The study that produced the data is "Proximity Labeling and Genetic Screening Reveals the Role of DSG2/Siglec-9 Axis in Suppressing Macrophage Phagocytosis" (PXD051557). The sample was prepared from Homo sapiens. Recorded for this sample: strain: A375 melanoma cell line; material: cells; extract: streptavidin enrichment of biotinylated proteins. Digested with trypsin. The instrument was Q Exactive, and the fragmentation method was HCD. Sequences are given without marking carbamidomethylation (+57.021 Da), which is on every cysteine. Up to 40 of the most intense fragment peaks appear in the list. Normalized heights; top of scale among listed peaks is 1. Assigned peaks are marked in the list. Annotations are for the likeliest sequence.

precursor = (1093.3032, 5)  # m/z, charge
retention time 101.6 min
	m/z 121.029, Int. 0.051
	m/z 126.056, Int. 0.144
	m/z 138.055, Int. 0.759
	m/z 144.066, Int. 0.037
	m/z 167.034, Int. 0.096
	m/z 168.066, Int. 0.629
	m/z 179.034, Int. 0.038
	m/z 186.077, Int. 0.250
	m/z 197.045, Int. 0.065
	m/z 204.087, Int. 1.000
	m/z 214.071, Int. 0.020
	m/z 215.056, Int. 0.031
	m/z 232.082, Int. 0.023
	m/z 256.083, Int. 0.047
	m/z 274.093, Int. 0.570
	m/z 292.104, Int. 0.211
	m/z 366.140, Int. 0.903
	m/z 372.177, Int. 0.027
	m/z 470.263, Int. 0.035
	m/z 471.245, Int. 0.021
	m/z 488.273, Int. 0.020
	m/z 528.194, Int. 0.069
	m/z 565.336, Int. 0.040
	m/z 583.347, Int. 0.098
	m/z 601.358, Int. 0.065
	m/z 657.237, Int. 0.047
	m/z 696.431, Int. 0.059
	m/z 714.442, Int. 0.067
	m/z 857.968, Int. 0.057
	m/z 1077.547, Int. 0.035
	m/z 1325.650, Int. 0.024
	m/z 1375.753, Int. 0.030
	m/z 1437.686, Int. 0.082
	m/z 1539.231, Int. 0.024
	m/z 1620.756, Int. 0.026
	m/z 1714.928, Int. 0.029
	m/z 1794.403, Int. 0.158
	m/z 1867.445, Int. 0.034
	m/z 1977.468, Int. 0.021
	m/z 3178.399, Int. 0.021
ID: none found
Neutral mass: 5461.480 Da